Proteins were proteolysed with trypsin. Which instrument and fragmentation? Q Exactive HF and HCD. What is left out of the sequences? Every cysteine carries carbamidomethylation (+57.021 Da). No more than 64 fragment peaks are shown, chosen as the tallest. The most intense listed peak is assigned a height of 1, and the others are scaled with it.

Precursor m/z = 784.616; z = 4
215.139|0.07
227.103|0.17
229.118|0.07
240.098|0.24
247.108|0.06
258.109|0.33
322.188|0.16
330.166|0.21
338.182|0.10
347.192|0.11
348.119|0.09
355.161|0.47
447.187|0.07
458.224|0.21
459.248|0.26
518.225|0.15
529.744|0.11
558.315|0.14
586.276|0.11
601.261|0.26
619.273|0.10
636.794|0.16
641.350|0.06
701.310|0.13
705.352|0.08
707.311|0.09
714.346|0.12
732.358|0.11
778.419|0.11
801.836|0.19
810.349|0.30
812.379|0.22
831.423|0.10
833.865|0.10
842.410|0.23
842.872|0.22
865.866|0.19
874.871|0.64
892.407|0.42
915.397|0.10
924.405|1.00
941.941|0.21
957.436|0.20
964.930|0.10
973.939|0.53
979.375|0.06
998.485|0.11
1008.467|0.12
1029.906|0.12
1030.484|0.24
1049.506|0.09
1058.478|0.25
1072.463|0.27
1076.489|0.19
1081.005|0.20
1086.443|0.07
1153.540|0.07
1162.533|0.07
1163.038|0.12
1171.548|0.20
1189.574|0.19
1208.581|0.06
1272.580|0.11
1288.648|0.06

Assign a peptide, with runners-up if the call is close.
SIEQPEQYTLVVEW[Dioxidation]ETVDDHM[Oxidation]VHFR
Confidence: 0.90

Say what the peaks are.
y2 = 322.188 | y3 = 459.248 | y4 = 558.315 | y5 = 705.352 | y6 = 842.410 | y7 = 957.436 | y8 = 1072.463 | y10 = 1272.580 | y10 2+ = 636.794 | y11 2+ = 701.310 | y12 2+ = 810.349 | y13 2+ = 874.871 | y14 2+ = 924.405 | y15 2+ = 973.939 | y16 2+ = 1030.484 | y17 2+ = 1081.005 | y18 2+ = 1162.533 | b3 = 330.166 | b4 = 458.224 | b7 = 812.379 | b9 = 1076.489 | b10 = 1189.574 | b11 = 1288.648 | y5-CH4SO = 641.350 | y8-CH4SO = 1008.467 | y10-CH4SO = 1208.581 | y12-NH3 2+ = 801.836 | y13-CH4SO 2+ = 842.872 | y13-H2O 2+ = 865.866 | y14-CH4SO 2+ = 892.407 | y14-H2O 2+ = 915.397 | y15-CH4SO 2+ = 941.941 | y15-H2O 2+ = 964.930 | y16-CH4SO 2+ = 998.485 | b9-H2O = 1058.478 | TL internal = 215.139 | PE internal = 227.103 | VE internal = 229.118 | EQ-H2O internal = 240.098 | EQ internal = 258.109 | EW[Dioxidation] internal = 348.119 | EQP internal = 355.161 | VEW[Dioxidation] internal = 447.187 | PEQY internal = 518.225 | PEQYT internal = 619.273 | PEQYTL internal = 732.358 | y18 2+ 13C = 1163.038

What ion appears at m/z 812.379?
The ion b7 gives the peak at m/z 812.379; it corresponds to the first 7 residues (SIEQPEQ), charge 1+.

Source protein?
Antibiotic biosynthesis monooxygenase (H16_B1121, Q0K262), residues 43 to 67.

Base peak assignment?
The peak at m/z 924.405 is assigned to y14 2+, which represents the last 14 residues (VEWETVDDHMVHFR), charge 2+.

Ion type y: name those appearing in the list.
y2, y3, y4, y5, y6, y7, y8, y10, y11, y12, y13, y14, y15, y16, y17 and y18.